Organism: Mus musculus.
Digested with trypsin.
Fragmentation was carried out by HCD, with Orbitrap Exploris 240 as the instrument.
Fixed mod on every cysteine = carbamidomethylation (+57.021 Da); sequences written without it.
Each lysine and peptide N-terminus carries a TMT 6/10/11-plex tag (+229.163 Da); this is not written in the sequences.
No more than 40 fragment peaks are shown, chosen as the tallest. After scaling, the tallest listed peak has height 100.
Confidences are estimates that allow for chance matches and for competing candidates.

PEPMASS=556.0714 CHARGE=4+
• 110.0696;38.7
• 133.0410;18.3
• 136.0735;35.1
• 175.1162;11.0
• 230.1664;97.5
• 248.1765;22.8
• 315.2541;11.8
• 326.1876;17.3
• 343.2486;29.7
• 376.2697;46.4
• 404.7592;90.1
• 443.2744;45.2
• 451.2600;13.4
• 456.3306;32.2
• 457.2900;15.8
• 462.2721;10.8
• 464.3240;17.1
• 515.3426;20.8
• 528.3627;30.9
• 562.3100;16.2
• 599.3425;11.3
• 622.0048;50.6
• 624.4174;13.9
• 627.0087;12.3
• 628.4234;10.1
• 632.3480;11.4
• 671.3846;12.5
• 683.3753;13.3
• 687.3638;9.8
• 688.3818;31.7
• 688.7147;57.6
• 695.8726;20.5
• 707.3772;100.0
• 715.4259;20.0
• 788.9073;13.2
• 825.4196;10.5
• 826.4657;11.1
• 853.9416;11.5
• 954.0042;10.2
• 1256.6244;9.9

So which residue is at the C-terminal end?
Lysine (K).

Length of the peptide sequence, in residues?
Number of residues: 14.

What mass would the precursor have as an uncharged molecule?
A neutral mass of 2220.256 Da follows from (m/z − 1.00728) × 4.

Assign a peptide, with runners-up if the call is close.
ILVCVQRAEDYLRK
Certainty: very strong
Other contenders: nothing close

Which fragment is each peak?
ion	m/z
C(cam) immonium	133.04
Y immonium	136.07
intact tag	230.17
a1	315.25
b1	343.25
y1	376.27
y4^2	404.76
b2	456.33
y5^2	462.27
y2-NH3	515.34
y7^2	562.31
y13^3	627.01
y3-NH3	628.42
y9-NH3^2	695.87
b10^2	707.38
b4	715.43
b11^2	788.91
y11-NH3^2	825.42

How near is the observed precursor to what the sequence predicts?
The error is -11.4 ppm relative to the theoretical m/z of 556.0777.

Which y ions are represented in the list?
y1, y4, y5, y7 and y13.